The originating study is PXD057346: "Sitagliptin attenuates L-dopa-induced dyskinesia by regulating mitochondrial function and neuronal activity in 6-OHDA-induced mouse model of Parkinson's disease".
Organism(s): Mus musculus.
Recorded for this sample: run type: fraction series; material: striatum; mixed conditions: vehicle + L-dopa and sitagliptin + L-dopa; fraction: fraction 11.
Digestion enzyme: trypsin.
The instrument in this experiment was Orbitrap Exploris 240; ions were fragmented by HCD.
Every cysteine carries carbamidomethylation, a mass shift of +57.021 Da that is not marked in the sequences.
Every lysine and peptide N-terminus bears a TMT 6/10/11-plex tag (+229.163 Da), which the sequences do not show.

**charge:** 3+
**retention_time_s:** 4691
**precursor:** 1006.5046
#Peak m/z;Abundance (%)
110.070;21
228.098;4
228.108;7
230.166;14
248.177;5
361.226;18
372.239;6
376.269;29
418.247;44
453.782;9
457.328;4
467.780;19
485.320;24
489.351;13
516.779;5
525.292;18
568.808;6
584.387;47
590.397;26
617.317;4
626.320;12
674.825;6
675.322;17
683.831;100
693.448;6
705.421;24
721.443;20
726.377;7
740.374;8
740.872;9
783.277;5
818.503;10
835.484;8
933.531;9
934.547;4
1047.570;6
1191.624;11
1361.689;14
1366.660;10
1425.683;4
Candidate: AAIVHNVDSDDLISM[Oxidation]GSNDIDTLK, 99%
Molecular formula: C122[13C]8H215N31[15N]2O46S | Calculated monoisotopic mass: 3016.5429 Da | Precursor mass error: -16.9 ppm | Explained intensity: 94% | Bond coverage: 20 of 23 | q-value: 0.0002 | Species: Mus musculus | Residues the ladder does not order: A1-A2, S14-M15, G16-S17
Ion assignments:
  110.070 imm. H
  230.166 whole tag
  361.226 b5 2+
  372.239 b2
  376.269 y1
  418.247 b6 2+
  457.328 a3
  467.780 b7 2+
  485.320 b3
  489.351 y2
  516.779 b8-NH3 2+
  525.292 b8 2+
  568.808 b9 2+
  584.387 b4
  590.397 y3
  617.317 b10-H2O 2+
  626.320 b10 2+
  674.825 b11-H2O 2+
  675.322 b11-NH3 2+
  683.831 b11 2+
  693.448 a5
  705.421 y4
  721.443 b5
  740.374 b12 2+
  740.872 b12 2+ isotope
  818.503 y5
  835.484 b6
  933.531 y6
  934.547 b7
  1047.570 y7
  1191.624 y9
  1361.689 y11-CH4SO
  1366.660 b11
  1425.683 y11